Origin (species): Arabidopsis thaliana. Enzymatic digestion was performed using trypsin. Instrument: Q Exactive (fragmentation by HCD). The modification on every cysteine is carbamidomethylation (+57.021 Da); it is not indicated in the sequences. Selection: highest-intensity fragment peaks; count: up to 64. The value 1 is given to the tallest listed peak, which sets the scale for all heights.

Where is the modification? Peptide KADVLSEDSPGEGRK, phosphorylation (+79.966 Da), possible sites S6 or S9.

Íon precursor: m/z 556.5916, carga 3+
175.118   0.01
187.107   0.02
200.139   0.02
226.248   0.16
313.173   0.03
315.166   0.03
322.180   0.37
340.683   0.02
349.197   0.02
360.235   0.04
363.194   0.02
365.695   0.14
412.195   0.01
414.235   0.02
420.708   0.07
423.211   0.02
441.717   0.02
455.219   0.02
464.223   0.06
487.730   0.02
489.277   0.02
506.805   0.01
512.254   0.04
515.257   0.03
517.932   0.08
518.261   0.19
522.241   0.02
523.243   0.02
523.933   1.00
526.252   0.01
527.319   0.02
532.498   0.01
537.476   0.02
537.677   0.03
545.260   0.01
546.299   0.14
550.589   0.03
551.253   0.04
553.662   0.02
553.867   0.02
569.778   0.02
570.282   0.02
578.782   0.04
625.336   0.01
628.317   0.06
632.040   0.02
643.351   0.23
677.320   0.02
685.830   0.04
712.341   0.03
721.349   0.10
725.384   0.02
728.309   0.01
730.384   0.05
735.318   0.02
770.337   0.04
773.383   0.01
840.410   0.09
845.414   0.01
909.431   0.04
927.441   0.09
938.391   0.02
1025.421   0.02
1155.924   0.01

S6 accounts for y7 2+ at 365.695, y7 at 730.384 and b8 at 938.391, which S9 cannot do. The modification is assigned to S6: KADVLS[+79.9663]EDSPGEGRK.

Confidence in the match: high
Explained peaks:
200.139 → b2
313.173 → y6-H2O 2+
315.166 → b3
322.180 → y6 2+
360.235 → y3
363.194 → b7-H3PO4 2+
365.695 → y7 2+
414.235 → b4
420.708 → b8-H3PO4 2+
423.211 → y8 2+
464.223 → b9-H3PO4 2+
487.730 → y9 2+
489.277 → y4
522.241 → y10-H3PO4 2+
523.933 → prec-H3PO4 3+
527.319 → b5
546.299 → y5
550.589 → prec-H2O 3+
578.782 → y11-H3PO4 2+
625.336 → y6-H2O
628.317 → y12-H3PO4 2+
643.351 → y6
685.830 → y13-H3PO4 2+
712.341 → b14-H3PO4 2+
721.349 → y14-H3PO4 2+
725.384 → b7-H3PO4
730.384 → y7
770.337 → y14 2+
840.410 → b8-H3PO4
845.414 → y8
927.441 → b9-H3PO4
938.391 → b8
1025.421 → b9